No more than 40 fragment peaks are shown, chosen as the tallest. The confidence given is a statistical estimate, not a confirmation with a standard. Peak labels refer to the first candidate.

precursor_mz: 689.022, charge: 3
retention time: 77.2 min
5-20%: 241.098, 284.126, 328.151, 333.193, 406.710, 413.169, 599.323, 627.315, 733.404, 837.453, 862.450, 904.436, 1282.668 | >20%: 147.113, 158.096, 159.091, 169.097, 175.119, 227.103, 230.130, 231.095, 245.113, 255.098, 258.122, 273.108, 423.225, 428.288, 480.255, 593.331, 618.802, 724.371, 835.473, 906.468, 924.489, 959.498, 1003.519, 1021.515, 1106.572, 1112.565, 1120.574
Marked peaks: 147.113 is y1, 284.126 is internal-PAD, 413.169 is internal-PADE, 423.225 is y3, 593.331 is y5, 724.371 is y6, 837.453 is y7, 906.468 is y8-H2O, 924.489 is y8, 1112.565 is y10, 1282.668 is y12
Candidate: IPADEKEGLSTSLMGIFEK, probability 90%
Modifications: none
Molecular formula: C91H149N21O31S
Matched intensity: 23%
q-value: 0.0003
From protein: Rab GDP dissociation inhibitor (DPMN_121140, A0A9D4GSZ6)
Observed mass: 2064.044 Da

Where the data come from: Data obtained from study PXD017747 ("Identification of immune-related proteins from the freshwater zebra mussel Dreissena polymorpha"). The sample was taken from Dreissena polymorpha. The digestion used trypsin. MS/MS acquired on Q Exactive HF.